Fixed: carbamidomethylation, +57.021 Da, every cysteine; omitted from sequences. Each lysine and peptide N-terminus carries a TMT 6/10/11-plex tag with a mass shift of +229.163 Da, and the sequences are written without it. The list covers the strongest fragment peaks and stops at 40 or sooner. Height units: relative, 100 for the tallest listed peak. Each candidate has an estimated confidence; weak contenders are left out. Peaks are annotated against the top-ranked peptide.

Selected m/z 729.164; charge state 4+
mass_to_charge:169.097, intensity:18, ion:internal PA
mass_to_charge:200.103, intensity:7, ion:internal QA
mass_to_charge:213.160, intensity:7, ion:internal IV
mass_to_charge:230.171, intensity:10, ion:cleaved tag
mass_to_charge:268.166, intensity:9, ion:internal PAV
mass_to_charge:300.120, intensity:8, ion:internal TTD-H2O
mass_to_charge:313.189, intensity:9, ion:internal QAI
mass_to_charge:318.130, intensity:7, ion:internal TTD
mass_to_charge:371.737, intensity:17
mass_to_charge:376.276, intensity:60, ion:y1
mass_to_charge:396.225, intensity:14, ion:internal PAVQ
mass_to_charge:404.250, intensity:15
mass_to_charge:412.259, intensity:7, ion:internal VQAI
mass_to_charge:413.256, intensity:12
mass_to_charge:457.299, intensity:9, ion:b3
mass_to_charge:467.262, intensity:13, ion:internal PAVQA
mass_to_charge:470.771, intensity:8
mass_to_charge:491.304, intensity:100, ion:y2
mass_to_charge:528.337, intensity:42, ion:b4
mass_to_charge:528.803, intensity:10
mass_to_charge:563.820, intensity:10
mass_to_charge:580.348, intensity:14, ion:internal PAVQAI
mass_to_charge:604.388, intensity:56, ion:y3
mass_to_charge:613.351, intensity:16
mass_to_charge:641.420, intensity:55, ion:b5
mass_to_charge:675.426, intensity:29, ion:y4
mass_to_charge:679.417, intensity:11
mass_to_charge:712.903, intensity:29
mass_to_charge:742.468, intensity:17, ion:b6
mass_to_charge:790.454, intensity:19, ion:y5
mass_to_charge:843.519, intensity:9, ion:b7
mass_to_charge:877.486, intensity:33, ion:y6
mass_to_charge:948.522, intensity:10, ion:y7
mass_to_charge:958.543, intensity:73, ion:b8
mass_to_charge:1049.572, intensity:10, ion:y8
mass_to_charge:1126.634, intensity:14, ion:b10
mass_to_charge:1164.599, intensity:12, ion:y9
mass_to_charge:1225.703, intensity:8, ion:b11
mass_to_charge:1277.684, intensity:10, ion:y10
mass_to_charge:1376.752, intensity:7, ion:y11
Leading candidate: GVAALTTDPAVQAIVLDTASDALDK
Match probability: 99%
Also possible: none found
Formula: C122[13C]8H219N29[15N]2O43 | Explained intensity: 84% | Backbone bonds with an ion: 19 of 24 | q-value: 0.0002 | Observed mass: 2912.627 Da | Residues the ladder does not order: G1-A3, P9-A10, Q12-I14

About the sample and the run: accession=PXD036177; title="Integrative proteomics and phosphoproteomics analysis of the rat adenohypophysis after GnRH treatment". This sample is of Rattus norvegicus origin. Adenohypophysis lysed in 8 M urea, reduced, alkylated, trypsin digested, TMT labelled, high-pH reverse-phase fractionated, IMAC phosphopeptide enrichment; EASY-nLC 1200 nanoLC coupled to Q Exactive HF-X, DDA, MaxQuant. Experimental condition: material: adenohypophysis; multiplexed conditions: negative control and GnRH (gonadorelin) treated. The protease here was trypsin. The peptide ions were fragmented by HCD.